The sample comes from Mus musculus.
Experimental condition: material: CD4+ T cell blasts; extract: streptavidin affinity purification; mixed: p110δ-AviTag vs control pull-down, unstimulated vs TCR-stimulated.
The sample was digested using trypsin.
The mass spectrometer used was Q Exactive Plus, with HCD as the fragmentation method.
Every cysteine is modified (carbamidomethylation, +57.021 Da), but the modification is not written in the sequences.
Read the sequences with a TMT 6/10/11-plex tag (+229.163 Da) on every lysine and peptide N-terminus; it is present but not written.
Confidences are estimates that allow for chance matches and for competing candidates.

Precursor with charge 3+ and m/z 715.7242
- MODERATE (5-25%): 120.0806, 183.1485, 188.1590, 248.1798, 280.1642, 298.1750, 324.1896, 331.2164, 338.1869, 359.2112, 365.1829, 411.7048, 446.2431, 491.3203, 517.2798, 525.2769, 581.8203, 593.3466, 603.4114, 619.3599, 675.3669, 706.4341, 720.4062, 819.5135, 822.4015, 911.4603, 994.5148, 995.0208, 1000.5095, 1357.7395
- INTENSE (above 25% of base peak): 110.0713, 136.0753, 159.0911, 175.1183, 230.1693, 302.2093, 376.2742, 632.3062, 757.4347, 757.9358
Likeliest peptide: ESADPLSAWLQDAKR [very high]
Modified residues: only the fixed ones | Monoisotopic mass: 2144.1632 Da | Precursor error: -5.8 ppm | Matched intensity: 61% | Observed mass: 2144.151 Da | Order taken from the database: P5-A8, W9-D12, A13-K14
Peak identities: immonium W = 159.0911; y1 = 175.1183; tag ion = 230.1693; int PLS-H2O = 280.1642; int PLS = 298.1750; y3 2+ = 302.2093; a1 = 331.2164; b1 = 359.2112; b2 = 446.2431; b3 = 517.2798; y3 = 603.4114; b4 = 632.3062; y11 2+ = 757.4347; y11 2+ iso1 = 757.9358; b7-H2O = 911.4603; b8 = 1000.5095